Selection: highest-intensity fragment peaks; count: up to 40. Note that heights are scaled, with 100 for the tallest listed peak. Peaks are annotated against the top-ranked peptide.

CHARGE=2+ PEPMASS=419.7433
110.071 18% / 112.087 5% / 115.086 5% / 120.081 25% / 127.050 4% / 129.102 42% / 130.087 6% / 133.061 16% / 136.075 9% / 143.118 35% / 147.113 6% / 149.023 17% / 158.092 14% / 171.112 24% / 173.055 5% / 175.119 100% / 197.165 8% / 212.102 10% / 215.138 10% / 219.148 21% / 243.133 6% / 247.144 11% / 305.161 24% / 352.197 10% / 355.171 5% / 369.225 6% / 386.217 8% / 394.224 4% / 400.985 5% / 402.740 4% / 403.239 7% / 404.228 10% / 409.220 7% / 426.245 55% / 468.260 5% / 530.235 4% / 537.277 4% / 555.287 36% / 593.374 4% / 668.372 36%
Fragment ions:
y1: 175.119
y4: 426.245
y6: 668.372
y5: 555.287
a2: 143.118
b2: 171.112
y1-NH3: 158.092
internal-IE-CO: 215.138
y3-NH3: 352.197
y4-NH3: 409.220
internal-IE: 243.133
y3: 369.225
immonium R-NH3: 112.087
y5-H2O: 537.277
Candidate: AVIEGPPR
Probability: 0.99
Alternative assignments: none
Formula: C37H63N11O11; Precursor error: +1.4 ppm; Intensity explained: 55%; Cleavages seen: 5 of 7; Residues whose order the peaks leave open: A1-V2

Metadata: The digestion used trypsin. Spectra were recorded on Q Exactive using HCD fragmentation.